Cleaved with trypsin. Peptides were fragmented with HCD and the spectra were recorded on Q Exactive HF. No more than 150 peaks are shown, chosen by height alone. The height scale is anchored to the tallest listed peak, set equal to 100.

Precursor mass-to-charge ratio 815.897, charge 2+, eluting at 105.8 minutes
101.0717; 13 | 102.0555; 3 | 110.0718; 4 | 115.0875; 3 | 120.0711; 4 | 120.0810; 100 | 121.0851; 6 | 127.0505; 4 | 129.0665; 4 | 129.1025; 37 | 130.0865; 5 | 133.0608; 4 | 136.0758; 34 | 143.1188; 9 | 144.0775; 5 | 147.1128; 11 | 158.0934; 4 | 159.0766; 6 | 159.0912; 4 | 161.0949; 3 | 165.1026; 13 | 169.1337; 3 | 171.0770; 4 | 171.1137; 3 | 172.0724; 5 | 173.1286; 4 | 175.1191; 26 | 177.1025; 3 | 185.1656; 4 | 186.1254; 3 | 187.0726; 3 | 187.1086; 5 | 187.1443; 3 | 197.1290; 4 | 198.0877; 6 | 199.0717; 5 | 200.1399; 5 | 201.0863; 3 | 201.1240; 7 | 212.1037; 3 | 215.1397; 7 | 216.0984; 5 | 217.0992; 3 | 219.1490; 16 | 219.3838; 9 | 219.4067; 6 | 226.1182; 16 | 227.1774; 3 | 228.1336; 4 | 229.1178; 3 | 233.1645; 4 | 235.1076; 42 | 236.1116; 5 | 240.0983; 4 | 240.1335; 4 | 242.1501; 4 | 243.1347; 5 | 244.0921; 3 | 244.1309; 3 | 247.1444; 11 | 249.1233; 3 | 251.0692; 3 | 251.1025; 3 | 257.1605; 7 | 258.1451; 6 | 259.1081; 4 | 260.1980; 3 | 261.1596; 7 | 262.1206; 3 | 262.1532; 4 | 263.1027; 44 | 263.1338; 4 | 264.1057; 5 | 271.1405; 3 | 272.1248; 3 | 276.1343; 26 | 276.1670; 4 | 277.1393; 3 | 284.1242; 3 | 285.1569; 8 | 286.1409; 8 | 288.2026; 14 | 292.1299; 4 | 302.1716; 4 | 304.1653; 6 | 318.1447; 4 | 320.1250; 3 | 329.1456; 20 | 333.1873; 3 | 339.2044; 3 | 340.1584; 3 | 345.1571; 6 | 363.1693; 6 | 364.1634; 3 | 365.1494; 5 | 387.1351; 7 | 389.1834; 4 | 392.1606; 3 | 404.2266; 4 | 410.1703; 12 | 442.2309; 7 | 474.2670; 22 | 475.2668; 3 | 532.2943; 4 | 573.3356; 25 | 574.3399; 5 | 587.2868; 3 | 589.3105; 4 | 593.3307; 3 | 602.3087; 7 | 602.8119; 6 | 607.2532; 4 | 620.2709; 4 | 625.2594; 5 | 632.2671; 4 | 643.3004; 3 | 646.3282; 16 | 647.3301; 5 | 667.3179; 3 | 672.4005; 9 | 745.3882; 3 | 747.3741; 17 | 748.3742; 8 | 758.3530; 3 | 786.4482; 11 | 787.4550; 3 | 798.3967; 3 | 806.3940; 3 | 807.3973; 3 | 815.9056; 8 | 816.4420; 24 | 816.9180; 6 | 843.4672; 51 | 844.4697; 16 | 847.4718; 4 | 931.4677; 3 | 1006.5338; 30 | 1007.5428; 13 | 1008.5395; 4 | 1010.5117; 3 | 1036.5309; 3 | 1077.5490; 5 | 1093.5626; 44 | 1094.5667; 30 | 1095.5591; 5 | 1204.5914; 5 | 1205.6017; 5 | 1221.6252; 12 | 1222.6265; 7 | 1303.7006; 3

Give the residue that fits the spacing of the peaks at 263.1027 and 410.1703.
The gap is 147.0676, which matches phenylalanine (F), residue mass 147.0684.

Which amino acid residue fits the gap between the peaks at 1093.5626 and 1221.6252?
The observed gap, 128.0626, agrees with the residue mass of glutamine (Q), 128.0586.

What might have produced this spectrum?
DFFQSYGNVVE[+57.0215]LR
Certainty: 0.90

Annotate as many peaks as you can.
Q immonium at 101.0717 | F immonium at 120.0810 | F immonium isotope at 121.0851 | Y immonium at 136.0758 | GN-CO internal at 144.0775 | y1-NH3 at 158.0934 | GN internal at 172.0724 | y1 at 175.1191 | QS-H2O internal at 198.0877 | QS internal at 216.0984 | a2 at 235.1076 | a2 isotope at 236.1116 | SY internal at 251.1025 | VE[+57.0215]-CO internal at 258.1451 | b2 at 263.1027 | b2 isotope at 264.1057 | GNV internal at 271.1405 | FQ internal at 276.1343 | FQ internal isotope at 277.1393 | VE[+57.0215] internal at 286.1409 | y2 at 288.2026 | FQS-H2O internal at 345.1571 | FQS internal at 363.1693 | b3-H2O at 392.1606 | b3 at 410.1703 | y3 at 474.2670 | y3 isotope at 475.2668 | y4 at 573.3356 | y4 isotope at 574.3399 | y10-H2O 2+ at 602.3087 | y10-H2O 2+ isotope at 602.8119 | b5-H2O at 607.2532 | b5 at 625.2594 | y5 at 672.4005 | y6 at 786.4482 | y6 isotope at 787.4550 | y7 at 843.4672 | y7 isotope at 844.4697 | y8 at 1006.5338 | y8 isotope at 1007.5428 | y8 2nd isotope at 1008.5395 | y9 at 1093.5626 | y9 isotope at 1094.5667 | y10-NH3 at 1204.5914 | y10-NH3 isotope at 1205.6017 | y10 at 1221.6252 | y10 isotope at 1222.6265